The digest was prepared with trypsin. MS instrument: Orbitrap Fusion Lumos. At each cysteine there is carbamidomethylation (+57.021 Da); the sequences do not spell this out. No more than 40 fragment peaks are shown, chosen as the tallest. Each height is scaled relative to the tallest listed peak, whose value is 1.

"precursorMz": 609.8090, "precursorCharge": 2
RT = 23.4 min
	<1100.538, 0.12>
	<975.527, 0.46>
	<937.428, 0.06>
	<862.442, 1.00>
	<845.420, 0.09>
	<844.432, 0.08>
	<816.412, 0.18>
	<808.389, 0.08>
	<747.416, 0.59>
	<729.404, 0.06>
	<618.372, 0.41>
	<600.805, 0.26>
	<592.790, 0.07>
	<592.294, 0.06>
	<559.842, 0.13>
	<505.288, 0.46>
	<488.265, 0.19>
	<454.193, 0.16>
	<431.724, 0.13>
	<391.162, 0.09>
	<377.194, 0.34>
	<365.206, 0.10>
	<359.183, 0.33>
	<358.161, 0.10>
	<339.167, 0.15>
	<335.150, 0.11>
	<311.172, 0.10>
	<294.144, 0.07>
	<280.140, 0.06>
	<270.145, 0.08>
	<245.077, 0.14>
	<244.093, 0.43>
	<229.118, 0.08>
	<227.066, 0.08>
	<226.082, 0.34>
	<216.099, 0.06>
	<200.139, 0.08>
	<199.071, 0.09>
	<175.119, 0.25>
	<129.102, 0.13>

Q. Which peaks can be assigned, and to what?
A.
- y1, 175.119
- y2, 377.194
- y3, 505.288
- y4, 618.372
- y5, 747.416
- y6, 862.442
- y6^2, 431.724
- y7, 975.527
- y7^2, 488.265
- b2, 244.093
- y2-H2O, 359.183
- y5-H2O, 729.404
- y5-H2O^2, 365.206
- y6-H2O, 844.432
- y6-NH3, 845.420
- b2-H2O, 226.082
- b2-NH3, 227.066
- b3-H2O, 339.167
- b4-H2O, 454.193
- a2, 216.099
- parent-H2O^2, 600.805
- internal LD, 229.118
- internal DE, 245.077
- internal LDE, 358.161

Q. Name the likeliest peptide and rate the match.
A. {"ENLDEIKW[Oxidation]R": 0.90}

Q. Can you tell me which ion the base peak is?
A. m/z 862.442 represents y6, namely the last 6 residues (DEIKWR), charge 1+.